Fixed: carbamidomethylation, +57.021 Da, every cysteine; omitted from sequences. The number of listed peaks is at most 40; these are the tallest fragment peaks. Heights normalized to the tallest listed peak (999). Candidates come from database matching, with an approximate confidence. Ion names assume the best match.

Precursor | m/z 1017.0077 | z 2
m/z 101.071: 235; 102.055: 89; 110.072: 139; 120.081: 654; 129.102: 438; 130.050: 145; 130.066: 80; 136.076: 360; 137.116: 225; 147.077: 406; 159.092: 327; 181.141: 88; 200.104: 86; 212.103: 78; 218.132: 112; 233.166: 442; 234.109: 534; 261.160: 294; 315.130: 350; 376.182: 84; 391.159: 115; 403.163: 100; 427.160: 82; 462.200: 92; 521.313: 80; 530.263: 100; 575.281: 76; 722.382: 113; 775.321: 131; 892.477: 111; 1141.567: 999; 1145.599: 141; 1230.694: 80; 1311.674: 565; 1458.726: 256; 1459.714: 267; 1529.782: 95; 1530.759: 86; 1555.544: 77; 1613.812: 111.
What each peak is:
y1 +Q 147.08
y2 +S 234.11
y6 775.32
y9 +PRL 1141.57
y11 +GL 1311.67
y12 +F 1458.73
y13 +A 1529.78
b2 +LF 261.16
b3 +D 376.18
b5 +QA 575.28
b10 1145.60
b14 1613.81
y1-NH3 130.05
y3-NH3 403.16
a2 233.17
int QA 200.10
int DQA 315.13
int FDQ 391.16
int FDQA 462.20
int PRLPEE 722.38
immonium Q 101.07
immonium E 102.06
immonium F 120.08
immonium W 159.09
Rank 1: LFDQAFGLPRLPEEWSQ (secure)
Calculated mass: 2032.0054 Da
Error: -2.3 ppm
Explained intensity: 73%
Order not shown by the fragments: L1-F2, G7-L8, P9-R10, P12-E14

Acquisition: The sample was sourced from Homo sapiens. Experimental condition: strain: MCF-7; material: cell lysate; method: SILAC, Q Exactive; silac pair: MCF-7 vs MCF-7 control. Fragment ions were generated by HCD.